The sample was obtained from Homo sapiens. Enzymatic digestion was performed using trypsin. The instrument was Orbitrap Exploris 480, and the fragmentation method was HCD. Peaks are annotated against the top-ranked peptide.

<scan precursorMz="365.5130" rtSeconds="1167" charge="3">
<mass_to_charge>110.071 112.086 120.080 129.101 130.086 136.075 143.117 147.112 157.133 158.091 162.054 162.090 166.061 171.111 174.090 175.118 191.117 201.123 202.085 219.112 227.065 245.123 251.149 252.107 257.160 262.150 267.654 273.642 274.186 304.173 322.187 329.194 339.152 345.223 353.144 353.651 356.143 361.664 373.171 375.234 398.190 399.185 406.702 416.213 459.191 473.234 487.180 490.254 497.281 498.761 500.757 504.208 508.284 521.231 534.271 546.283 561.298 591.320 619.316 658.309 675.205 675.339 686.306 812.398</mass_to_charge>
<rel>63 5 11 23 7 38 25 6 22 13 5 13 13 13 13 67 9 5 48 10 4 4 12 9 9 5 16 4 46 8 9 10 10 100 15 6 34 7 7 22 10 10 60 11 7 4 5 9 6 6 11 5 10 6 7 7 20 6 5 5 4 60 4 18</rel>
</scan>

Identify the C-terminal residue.
Arginine (R).

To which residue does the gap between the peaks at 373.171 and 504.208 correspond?
Between the peaks lies a gap of 131.037, matching methionine (M), for which the residue mass is 131.040.

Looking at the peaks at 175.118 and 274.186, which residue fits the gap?
A residue mass of 99.068, that of valine (V), matches the observed gap of 99.068.

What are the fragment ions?
112.09: Imm-R-NH3
136.08: Imm-Y
158.09: y(1)-NH3
175.12: y(1)
257.16: y(2)-NH3
274.19: y(2)
345.22: y(3)
356.14: b(3)-NH3
373.17: b(3)
487.18: b(4)-NH3
504.21: b(4)
508.28: y(4)
591.32: y(5)

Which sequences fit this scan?
KEDMT(-h2o)YAVR, 90%